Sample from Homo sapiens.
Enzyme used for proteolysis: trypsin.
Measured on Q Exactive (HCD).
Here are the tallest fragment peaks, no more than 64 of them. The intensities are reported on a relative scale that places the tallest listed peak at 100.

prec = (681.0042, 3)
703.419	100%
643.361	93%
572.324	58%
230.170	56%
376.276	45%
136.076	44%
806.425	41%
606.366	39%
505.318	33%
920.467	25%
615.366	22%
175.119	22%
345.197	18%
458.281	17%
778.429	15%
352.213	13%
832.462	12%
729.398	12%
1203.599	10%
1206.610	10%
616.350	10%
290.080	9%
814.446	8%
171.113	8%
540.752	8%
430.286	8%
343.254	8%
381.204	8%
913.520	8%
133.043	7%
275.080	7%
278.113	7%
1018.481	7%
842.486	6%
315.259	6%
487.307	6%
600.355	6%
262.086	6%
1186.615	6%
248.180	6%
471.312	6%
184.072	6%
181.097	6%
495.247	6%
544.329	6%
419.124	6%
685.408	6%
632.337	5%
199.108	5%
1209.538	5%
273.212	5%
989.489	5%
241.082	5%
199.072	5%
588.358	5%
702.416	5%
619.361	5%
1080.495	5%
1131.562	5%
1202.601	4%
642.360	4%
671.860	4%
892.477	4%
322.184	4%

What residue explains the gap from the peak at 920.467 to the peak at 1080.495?
A gap of 160.028 fits cysteine (C) with carbamidomethylation, residue mass 160.031.

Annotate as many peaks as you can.
133.043 immonium C(cam), 136.076 immonium Y, 171.113 internal PT-CO, 181.097 internal PT-H2O, 199.108 internal PT, 230.170 tag ion, 262.086 internal C[Carbamidomethyl]E-CO, 275.080 internal NC[Carbamidomethyl], 278.113 internal YN, 290.080 internal C[Carbamidomethyl]E, 345.197 b1, 352.213 y4++, 376.276 y1, 419.124 internal C[Carbamidomethyl]EE, 430.286 a2, 458.281 b2, 487.307 y2-H2O, 505.318 y2, 544.329 a3, 572.324 b3, 588.358 y3-H2O, 606.366 y3, 615.366 a4, 643.361 b4, 685.408 y4-H2O, 703.419 y4, 778.429 a5, 806.425 b5, 814.446 y5-H2O, 832.462 y5, 892.477 a6, 920.467 b6, 1080.495 b7, 1209.538 b8

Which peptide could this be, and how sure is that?
[TMT6plex]-DINAYNC[Carbamidomethyl]EEPTEK[TMT6plex]
P(correct): 99%

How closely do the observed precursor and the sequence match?
+1.6 ppm, based on a calculated m/z of 681.0031.

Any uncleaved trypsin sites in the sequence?
None.

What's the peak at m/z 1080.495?
m/z 1080.495 is labelled b7, which refers to the first 7 residues (DINAYNC), charge 1+.